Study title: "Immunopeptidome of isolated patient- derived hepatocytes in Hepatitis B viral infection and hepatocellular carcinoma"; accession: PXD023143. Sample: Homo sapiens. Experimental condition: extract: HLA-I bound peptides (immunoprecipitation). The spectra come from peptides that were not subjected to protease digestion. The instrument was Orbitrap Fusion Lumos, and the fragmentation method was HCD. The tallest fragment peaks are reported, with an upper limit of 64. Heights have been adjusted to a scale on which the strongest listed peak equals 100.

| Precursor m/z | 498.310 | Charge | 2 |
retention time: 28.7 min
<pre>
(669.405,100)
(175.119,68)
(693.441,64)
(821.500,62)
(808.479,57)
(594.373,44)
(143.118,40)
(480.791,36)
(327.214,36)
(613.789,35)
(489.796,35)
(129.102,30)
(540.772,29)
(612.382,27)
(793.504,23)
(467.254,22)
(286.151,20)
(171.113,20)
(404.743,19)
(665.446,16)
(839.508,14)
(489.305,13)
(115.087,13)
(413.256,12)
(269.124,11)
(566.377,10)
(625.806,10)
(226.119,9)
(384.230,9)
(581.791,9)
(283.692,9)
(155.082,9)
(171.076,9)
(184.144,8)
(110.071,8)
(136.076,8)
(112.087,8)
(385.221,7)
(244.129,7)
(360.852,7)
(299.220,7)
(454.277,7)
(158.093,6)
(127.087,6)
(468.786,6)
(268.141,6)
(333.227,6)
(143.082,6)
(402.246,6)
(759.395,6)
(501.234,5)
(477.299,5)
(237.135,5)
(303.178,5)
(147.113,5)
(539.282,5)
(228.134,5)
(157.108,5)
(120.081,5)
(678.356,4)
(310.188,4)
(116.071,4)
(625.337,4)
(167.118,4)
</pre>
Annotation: y1 = 175.119 | y2 = 303.178 | y3 = 402.246 | y5 = 612.382 | y6 = 669.405 | y7(2+) = 413.256 | b2 = 171.113 | b3 = 327.214 | b6 = 594.373 | b7 = 693.441 | b8 = 821.500 | y1-H2O = 157.108 | y1-NH3 = 158.093 | y2-NH3 = 286.151 | y3-NH3 = 385.221 | y7-NH3 = 808.479 | y7-NH3(2+) = 404.743 | y8-NH3(2+) = 454.277 | b3-NH3 = 310.188 | a2 = 143.118 | a3 = 299.220 | a6 = 566.377 | a7 = 665.446 | a8 = 793.504 | precursor-H2O(2+) = 489.305 | precursor-NH3(2+) = 489.796 | GP-CO internal = 127.087 | GP internal = 155.082 | VQ internal = 228.134 | imm(R-NH3) = 112.087
Best match: AVRGPIVQR
Est. probability: 99%
Also possible: none close
Modifications: none
Chemical formula: C43H78N16O11
Theoretical neutral mass: 994.6036 Da
Matched intensity: 67%
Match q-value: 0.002
Observed mass: 994.605 Da